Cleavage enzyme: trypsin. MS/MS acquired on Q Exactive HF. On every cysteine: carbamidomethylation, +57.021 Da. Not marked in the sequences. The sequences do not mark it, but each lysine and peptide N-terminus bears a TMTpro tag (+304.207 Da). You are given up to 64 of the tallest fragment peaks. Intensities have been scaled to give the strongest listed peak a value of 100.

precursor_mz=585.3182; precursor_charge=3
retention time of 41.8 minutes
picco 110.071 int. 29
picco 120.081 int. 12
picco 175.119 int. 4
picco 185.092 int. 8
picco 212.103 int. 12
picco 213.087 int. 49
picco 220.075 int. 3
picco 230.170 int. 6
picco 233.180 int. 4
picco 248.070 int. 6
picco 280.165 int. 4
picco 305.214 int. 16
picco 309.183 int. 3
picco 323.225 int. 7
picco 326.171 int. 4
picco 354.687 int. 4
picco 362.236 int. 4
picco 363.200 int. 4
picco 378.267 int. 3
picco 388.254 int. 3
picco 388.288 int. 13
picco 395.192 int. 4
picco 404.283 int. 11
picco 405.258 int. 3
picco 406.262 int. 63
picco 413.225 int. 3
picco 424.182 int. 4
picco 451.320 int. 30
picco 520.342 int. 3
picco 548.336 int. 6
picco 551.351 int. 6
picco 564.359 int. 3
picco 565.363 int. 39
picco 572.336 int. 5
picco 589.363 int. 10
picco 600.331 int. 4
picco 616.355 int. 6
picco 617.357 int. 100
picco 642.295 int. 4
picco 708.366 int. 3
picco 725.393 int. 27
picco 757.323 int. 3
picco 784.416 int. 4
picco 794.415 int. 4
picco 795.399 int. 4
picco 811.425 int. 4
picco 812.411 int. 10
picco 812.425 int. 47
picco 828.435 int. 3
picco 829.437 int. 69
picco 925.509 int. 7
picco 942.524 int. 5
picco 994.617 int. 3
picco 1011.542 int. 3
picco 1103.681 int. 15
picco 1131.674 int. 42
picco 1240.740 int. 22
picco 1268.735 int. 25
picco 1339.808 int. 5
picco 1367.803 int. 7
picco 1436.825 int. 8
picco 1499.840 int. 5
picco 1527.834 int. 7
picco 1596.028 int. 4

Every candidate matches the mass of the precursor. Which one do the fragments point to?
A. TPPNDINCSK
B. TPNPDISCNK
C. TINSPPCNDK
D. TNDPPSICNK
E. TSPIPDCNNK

B

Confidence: 0.99
Fragment ions:
185.092  PD-28 internal
212.103  PN internal
213.087  PD internal
220.075  SC-28 internal
248.070  SC internal
305.214  tag ion
326.171  PDI internal
354.687  y3-17(2+)
363.200  y3(2+)
378.267  a1
406.262  b1
424.182  PNPD internal
451.320  y1
548.336  y2-17
565.363  y2
589.363  a3
600.331  b3-17
617.357  b3
708.366  y3-17
725.393  y3
794.415  y4-18
795.399  y4-17
811.425  b5-18
812.411  b5-17
812.425  y4
829.437  b5
925.509  y5
942.524  b6
1011.542  b7-18